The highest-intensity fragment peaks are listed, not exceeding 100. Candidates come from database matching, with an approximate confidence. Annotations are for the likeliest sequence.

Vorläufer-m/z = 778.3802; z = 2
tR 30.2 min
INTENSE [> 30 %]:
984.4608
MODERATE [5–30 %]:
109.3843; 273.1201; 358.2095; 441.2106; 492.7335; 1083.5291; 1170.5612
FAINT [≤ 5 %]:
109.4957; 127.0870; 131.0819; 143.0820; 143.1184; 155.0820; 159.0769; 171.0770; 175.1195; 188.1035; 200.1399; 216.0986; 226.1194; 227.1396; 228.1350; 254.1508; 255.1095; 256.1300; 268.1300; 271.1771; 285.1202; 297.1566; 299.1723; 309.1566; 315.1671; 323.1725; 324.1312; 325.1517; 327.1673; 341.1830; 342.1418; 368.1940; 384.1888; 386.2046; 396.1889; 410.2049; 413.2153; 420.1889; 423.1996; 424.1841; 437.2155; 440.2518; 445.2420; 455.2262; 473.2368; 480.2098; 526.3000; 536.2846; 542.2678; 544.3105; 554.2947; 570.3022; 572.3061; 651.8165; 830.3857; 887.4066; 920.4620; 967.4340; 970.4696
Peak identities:
175.12	y1 +R
570.30	y6
830.39	y8 +P(ox)M(ox)
887.41	y9 +G
984.46	y10 +P
492.73	y10^2+
1083.53	y11 +V
542.27	y11^2+
1170.56	y12 +S
159.08	b2 +SA
216.10	b3 +G
273.12	b4 +G
386.20	b5 +I
473.24	b6 +S
572.31	b7 +V
920.46	y10-64
967.43	y10-17
255.11	b4-18
368.19	b5-18
455.23	b6-18
554.29	b7-18
131.08	a2
188.10	a3
358.21	a5
445.24	a6
544.31	a7
127.09	int. PG-28
143.08	int. GP(ox)-28
155.08	int. PG
171.08	int. GP(ox)
228.14	int. GGI
254.15	int. VPG
268.13	int. PGP(ox)
299.17	int. AGGI
315.17	int. GGIS
341.18	int. SVPG
Best match: SAGGISVPGP(ox)M(ox)GPSGPR, 45%; SAGGISVPGPM(ox)GPSGP(ox)R, 10%; SAGGISVPGPM(ox)GP(ox)SGPR, 10%; other, 35%

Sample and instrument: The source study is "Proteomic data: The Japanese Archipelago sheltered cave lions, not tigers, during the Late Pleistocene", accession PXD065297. Modern bone powder (20 mg) incubated in 50 mM ammonium bicarbonate at 65 °C, BCA-quantified, 20 µg digested overnight with trypsin, C18 StageTip cleanup; nanoLC C18 15 cm column, 77-min gradient, Orbitrap DDA. Conditions of this sample: organism: Panthera leo; material: bone; setting: modern museum specimen; extract: ammonium bicarbonate extraction, trypsin digestion. Digestion of the proteins employed trypsin. Mass spectrometer: Orbitrap Exploris 480. Fragmentation method: HCD.